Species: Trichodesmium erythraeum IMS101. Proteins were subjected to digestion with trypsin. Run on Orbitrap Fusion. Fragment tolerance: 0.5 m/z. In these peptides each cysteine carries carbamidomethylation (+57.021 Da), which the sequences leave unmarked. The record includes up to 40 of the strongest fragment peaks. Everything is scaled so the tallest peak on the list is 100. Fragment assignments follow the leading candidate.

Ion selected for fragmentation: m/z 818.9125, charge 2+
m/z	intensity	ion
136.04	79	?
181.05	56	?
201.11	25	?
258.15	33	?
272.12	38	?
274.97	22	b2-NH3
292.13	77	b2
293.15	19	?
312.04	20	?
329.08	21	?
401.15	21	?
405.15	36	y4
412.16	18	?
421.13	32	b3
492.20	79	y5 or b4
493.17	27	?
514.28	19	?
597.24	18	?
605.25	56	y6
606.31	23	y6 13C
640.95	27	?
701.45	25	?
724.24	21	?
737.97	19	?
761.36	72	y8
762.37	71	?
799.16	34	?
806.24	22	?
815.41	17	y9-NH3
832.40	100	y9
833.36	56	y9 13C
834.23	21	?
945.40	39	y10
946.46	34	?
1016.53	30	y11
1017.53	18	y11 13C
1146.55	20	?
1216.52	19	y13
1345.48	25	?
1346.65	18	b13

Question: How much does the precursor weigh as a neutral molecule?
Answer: 1635.810 Da, the result of (m/z minus 1.00728) times 2.

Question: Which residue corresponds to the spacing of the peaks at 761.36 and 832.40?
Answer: Taking the difference yields 71.04, in agreement with alanine (A), residue mass 71.04.

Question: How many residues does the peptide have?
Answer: 16 amino acid residues.

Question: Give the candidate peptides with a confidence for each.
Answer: YQEAEAIAGVISNGSK
Confidence in the match: near certain, 99%

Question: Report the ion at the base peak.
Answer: That peak, m/z 832.40, is y9: the last 9 residues (AGVISNGSK), charge 1+.

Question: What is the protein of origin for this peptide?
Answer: Phenylalanine--tRNA ligase beta subunit (pheT, Q113M0), residues 603 to 618.